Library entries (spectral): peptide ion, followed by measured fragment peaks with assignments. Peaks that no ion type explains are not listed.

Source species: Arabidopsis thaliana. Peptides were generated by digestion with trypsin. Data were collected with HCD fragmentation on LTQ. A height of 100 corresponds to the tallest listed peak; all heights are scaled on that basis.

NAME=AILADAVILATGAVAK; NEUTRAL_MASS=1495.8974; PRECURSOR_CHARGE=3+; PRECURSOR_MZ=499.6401
peak|m/z|intensidad|asignación
1|129.102|9|y1-H2O
2|130.086|4|y1-NH3
3|147.113|10|y1
4|157.133|100|a2
5|185.128|48|b2
6|200.139|12|y2-H2O
7|201.122|6|y2-NH3
8|218.150|20|y2
9|228.134|14|int GAV
10|230.115|8|int ATG
11|242.149|4|int AVA
12|258.109|11|int ADA
13|284.195|4|int AVI
14|286.138|9|int DAV
15|298.212|10|b3
16|299.171|9|int GAVA
17|300.153|16|int LAD
18|301.151|11|int ATGA
19|317.218|8|y3
20|329.181|9|int TGAV
21|343.198|5|int LATG
22|357.176|13|int ADAV
23|388.253|5|y4
24|399.223|6|int DAVI
25|445.276|18|y5
26|466.266|4|b5-H2O
27|484.276|7|b5
28|527.315|7|a6
29|546.324|35|y6
30|555.312|12|b6
31|599.349|6|y7-H2O
32|617.360|54|y7
33|626.382|4|a7
34|654.381|21|b7
35|712.432|6|y8-H2O
36|730.444|33|y8
37|767.462|4|b8
38|825.516|6|y9-H2O
39|843.526|14|y9
//
Est. probability: 99%

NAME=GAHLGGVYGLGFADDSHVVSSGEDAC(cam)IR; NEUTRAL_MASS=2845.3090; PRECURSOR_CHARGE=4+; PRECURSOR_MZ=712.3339
peak|m/z|intensidad|asignación
1|101.071|12|a2
2|102.055|10|imm. E
3|110.071|18|imm. H
4|120.081|98|imm. F
5|136.076|100|imm. Y
6|143.118|27|int LG-CO
7|171.113|23|int LG
8|175.119|32|y1
9|177.102|21|int GF-CO
10|187.071|6|int AD
11|205.097|10|int GF
12|228.134|7|int LGG
13|266.124|12|b3
14|288.203|8|y2
15|406.704|6|b9++
16|448.228|13|y3
17|455.148|7|int DDSH
18|493.248|8|b6
19|519.270|24|y4
20|564.326|9|a7
21|592.320|22|b7
22|634.298|23|y5
23|708.828|6|y13++
24|715.826|8|b15++
25|755.380|9|b8
26|812.405|51|b9
27|820.355|13|y7
28|823.864|22|y15++
29|859.373|26|y16++
30|907.387|10|y8
31|925.488|10|b10
32|932.912|9|y17++
33|933.409|14|y17++ 13C
34|982.507|18|b11
35|994.420|29|y9
36|1046.473|6|y20++
37|1093.495|34|y10
38|1192.561|13|y11
//
Est. probability: 99%

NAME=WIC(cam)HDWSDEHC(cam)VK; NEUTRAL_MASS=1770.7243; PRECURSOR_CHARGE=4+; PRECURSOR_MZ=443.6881
peak|m/z|intensidad|asignación
1|102.055|15|imm. E
2|110.071|67|imm. H
3|129.102|48|y1-H2O
4|130.086|25|y1-NH3
5|133.042|14|imm. C(cam)
6|147.112|32|y1
7|159.091|100|imm. W
8|246.182|8|y2
9|272.139|19|y4++
10|272.173|68|a2
11|327.654|41|y5-H2O++
12|336.661|7|y5++
13|406.211|28|y3
14|411.184|4|int IC(cam)H
15|413.123|11|int C(cam)HD
16|437.691|9|y7++
17|438.187|13|y10+++
18|439.433|4|prec-NH3++++
19|439.685|7|prec-NH3++++ 13C
20|491.526|13|y11+++
21|526.209|8|int IC(cam)HD
22|529.224|10|y12+++
23|543.271|13|y4
24|588.240|5|y9++
25|656.766|15|y10++
26|728.278|7|y11-NH3++
27|736.782|11|y11++
28|787.347|7|y6
29|874.371|13|y7
//
Est. probability: 99%

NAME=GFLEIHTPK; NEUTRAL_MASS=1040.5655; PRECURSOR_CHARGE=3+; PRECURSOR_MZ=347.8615
peak|m/z|intensidad|asignación
1|102.055|3|imm. E
2|110.071|26|imm. H
3|120.081|100|imm. F
4|129.102|41|y1-H2O
5|130.086|34|y1-NH3
6|147.112|53|y1
7|177.102|62|a2
8|205.097|6|b2
9|226.154|3|y2-H2O
10|244.164|9|y2
11|298.181|4|y5++
12|334.185|3|int IHT-H2O
13|345.214|9|y3
14|352.196|9|int IHT
15|353.697|7|y6-H2O++
16|362.182|2|int EIH-H2O
17|362.703|3|y6++
18|380.191|3|int EIH
19|410.239|2|y7-H2O++
20|419.247|8|y7++
21|481.241|5|int EIHT
22|482.268|4|y4
23|577.345|4|y5-H2O
24|595.357|7|y5
25|706.382|3|y6-H2O
26|724.395|8|y6
//
Est. probability: 99%